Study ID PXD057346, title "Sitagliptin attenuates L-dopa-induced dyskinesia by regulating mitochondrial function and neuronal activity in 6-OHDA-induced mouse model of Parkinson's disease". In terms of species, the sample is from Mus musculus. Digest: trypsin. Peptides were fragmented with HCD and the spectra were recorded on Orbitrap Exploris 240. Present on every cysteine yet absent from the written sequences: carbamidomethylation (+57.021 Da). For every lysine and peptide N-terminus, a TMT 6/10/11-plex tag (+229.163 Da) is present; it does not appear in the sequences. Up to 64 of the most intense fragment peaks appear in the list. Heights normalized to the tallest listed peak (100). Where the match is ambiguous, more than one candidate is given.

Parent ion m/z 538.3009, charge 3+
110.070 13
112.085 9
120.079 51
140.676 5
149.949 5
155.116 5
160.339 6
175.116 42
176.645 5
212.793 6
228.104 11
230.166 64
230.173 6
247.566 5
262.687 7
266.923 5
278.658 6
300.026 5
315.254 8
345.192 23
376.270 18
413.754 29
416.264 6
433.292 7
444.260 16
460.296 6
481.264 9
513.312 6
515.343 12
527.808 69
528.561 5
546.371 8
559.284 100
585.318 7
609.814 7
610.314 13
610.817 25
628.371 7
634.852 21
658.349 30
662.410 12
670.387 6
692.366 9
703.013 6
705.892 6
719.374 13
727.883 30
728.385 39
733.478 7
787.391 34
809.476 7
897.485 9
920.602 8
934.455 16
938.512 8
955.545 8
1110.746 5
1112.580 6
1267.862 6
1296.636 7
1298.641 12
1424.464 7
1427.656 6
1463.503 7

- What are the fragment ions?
  y1+ +R: 175.12
y4++ +FFK: 413.75
y5+ +E: 955.55
y6++ +V: 527.81
y7++ +D: 585.32
y8++ +V: 634.85
b1+ +N(+0.98): 345.19
b2+ +V: 444.26
b3+ +D: 559.28
b4+ +V: 658.35
b5+ +E: 787.39
b6+ +F: 934.46
y2-NH3+: 515.34
y3-NH3+: 662.41
y4-NH3+: 809.48
y5-NH3+: 938.51
a2+: 416.26
Imm-R-NH3: 112.09
Imm-F: 120.08
tag ion: 230.17

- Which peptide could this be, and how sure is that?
  N(+0.98)VDVEFFKR [99%]

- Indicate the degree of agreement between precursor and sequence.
  -13.5 ppm, based on a calculated m/z of 538.3082.